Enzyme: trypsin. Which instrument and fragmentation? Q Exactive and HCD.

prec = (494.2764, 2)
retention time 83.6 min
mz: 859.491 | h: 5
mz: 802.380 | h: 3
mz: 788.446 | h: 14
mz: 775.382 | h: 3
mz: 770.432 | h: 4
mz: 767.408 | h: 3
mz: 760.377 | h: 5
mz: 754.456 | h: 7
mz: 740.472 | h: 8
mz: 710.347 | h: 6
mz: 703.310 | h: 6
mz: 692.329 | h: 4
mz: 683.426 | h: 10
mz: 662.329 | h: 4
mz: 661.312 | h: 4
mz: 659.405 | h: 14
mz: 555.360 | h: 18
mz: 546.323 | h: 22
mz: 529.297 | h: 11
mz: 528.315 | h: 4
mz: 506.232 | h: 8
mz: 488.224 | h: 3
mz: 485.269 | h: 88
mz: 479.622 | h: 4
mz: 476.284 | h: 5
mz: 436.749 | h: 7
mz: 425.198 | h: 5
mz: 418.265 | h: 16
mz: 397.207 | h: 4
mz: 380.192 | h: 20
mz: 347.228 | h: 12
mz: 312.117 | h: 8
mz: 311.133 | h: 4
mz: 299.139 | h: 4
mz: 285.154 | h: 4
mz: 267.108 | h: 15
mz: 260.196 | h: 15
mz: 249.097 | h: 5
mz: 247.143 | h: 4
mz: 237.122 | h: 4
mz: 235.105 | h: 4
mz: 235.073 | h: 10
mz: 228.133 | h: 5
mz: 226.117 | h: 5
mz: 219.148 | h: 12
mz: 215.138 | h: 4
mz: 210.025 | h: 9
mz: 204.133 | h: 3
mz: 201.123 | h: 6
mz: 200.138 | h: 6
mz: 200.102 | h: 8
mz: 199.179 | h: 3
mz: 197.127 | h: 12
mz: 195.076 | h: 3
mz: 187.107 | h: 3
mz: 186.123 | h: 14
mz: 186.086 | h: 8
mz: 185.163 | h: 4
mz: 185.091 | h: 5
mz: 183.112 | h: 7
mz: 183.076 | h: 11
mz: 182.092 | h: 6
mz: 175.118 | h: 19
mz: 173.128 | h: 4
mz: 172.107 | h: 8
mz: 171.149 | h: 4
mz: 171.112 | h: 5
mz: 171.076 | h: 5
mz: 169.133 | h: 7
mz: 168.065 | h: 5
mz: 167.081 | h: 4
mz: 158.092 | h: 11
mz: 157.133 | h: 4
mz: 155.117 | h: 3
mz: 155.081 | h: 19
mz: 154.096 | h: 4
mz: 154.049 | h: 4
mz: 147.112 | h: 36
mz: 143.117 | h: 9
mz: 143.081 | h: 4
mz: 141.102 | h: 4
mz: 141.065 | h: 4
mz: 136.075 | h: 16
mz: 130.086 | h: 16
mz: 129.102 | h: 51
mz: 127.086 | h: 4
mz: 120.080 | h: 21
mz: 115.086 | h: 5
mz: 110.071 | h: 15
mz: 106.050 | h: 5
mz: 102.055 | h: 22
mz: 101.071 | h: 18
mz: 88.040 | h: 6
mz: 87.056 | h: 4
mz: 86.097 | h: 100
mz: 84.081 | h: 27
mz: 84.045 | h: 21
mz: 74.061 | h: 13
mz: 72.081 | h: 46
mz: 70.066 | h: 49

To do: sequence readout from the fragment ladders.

The precursor, m/z 494.2764 with charge state 2+, has neutral mass 986.538 Da.

y series, read from the C-terminus, starting from water plus a proton (19.018):
y1 147.112: +128.094 = K
y2 260.196: +113.084 = L/I
y3 347.228: +87.032 = S
y4 418.265: +71.037 = A
y5 546.323: +128.058 = Q
y6 659.405: +113.082 = L/I
y7 788.446: +129.041 = E
y8 859.491: +71.045 = A
Step from the last y ion to MH+: 128.05 = Q

QAEIQASIK, calculated mass 986.540 Da, is the peptide that was matched. The ladders do not distinguish L from I.

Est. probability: 0.99
Peak labels:
84.05 imm. E-H2O
84.08 imm. K-NH3
86.10 imm. L/I
101.07 a1
102.06 imm. E
129.10 y1-H2O
130.09 y1-NH3
147.11 y1
172.11 a2
182.09 b2-H2O
183.08 b2-NH3
200.10 b2
201.12 y4-NH3++
260.20 y2
311.13 b3-H2O
312.12 b3-NH3
347.23 y3
418.27 y4
425.20 b4-NH3
485.27 prec-H2O++
528.32 y5-H2O
529.30 y5-NH3
546.32 y5
659.41 y6
710.35 b7-H2O
770.43 y7-H2O
788.45 y7
859.49 y8